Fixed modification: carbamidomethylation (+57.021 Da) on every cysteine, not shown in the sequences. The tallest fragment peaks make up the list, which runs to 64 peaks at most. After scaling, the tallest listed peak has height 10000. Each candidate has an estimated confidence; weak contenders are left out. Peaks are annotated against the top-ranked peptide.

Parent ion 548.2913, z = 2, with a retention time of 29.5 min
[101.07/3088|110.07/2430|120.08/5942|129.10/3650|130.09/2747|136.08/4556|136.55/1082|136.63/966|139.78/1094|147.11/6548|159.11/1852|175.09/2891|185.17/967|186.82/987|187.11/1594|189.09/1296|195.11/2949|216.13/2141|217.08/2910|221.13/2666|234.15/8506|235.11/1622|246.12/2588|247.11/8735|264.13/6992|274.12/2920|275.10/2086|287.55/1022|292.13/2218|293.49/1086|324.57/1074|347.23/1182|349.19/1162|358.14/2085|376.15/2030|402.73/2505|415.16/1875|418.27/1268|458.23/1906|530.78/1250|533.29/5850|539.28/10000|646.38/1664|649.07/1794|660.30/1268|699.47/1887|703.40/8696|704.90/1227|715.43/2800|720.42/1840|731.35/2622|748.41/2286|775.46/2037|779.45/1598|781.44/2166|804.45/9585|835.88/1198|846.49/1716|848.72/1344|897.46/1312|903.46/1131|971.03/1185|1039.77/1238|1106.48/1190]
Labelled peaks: 101.07 a1; 129.10 y1-18; 130.09 y1-17; 136.08 immonium Y; 147.11 y1; 216.13 y2-18; 234.15 y2; 264.13 a2; 274.12 b2-18; 275.10 b2-17; 292.13 b2; 347.23 y3; 376.15 b3-17; 402.73 y8^2; 418.27 y4; 533.29 y5; 539.28 p-18^2; 646.38 y6; 660.30 b6-18; 703.40 y7; 804.45 y8
Interpretation: QYTGIN[Deamidated]AISK (confidence 90%)
Mass error: +6.6 ppm
Protein: Actin-related protein 3 (ACTR3, P61158)
Species: Homo sapiens
Measured neutral mass: 1094.568 Da
Order not fixed by the main ion series: Q1-Y2

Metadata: Sampled organism(s): Homo sapiens. Enzyme used for proteolysis: trypsin. The technique used to fragment the peptides was HCD.